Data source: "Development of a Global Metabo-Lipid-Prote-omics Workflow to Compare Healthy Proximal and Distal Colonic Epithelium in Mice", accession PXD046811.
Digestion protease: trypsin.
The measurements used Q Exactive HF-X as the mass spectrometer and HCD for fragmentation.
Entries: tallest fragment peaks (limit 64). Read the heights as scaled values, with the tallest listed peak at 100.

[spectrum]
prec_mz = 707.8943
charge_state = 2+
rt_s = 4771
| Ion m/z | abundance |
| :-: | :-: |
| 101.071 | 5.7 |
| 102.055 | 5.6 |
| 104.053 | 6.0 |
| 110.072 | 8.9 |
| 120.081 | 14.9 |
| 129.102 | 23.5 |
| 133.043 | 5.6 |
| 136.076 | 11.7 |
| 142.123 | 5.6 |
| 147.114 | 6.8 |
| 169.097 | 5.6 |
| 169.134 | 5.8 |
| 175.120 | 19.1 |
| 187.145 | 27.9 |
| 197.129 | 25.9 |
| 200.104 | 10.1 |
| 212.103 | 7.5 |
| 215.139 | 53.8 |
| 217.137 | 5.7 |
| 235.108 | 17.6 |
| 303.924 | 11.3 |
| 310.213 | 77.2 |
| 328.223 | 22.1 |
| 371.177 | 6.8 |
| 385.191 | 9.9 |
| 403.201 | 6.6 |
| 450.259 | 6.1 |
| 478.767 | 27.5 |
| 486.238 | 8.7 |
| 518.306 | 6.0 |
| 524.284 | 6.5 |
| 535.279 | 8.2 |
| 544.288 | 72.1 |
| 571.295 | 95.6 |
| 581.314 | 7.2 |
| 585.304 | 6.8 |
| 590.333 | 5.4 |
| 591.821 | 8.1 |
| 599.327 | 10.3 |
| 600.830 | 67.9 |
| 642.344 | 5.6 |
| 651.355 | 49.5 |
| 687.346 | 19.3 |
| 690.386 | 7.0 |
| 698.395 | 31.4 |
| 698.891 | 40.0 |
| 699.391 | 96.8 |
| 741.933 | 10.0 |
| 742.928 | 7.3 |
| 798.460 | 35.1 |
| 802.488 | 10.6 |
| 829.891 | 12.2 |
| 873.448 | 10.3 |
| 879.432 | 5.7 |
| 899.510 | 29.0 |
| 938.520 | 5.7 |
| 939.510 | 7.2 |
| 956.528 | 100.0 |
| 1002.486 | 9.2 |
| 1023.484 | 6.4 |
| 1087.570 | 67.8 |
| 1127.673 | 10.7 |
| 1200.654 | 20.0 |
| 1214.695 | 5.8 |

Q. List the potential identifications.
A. ITIMGTVKPNANR 0.99

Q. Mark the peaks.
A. y(9) at 956.528, y(6) at 699.391, y(5) at 571.295, b(3)-H2O at 310.213, y(10)++ at 544.288, y(11)++ at 600.830, y(10) at 1087.570, b(2) at 215.139, y(12)++ at 651.355, prec-H2O++ at 698.891, y(7) at 798.460, b(7)-H2O at 698.395, y(8) at 899.510, a(2) at 187.145, y(9)++ at 478.767, b(2)-H2O at 197.129, b(3) at 328.223, y(11) at 1200.654, y(1) at 175.120, b(6)-H2O at 599.327, y(10)-H2O++ at 535.279, y(11)-H2O++ at 591.821, int PN at 212.103, y(9)-NH3 at 939.510, int TIMG at 403.201, y(8)++ at 450.259, imm M at 104.053, y(9)-H2O at 938.520, y(12)-H2O++ at 642.344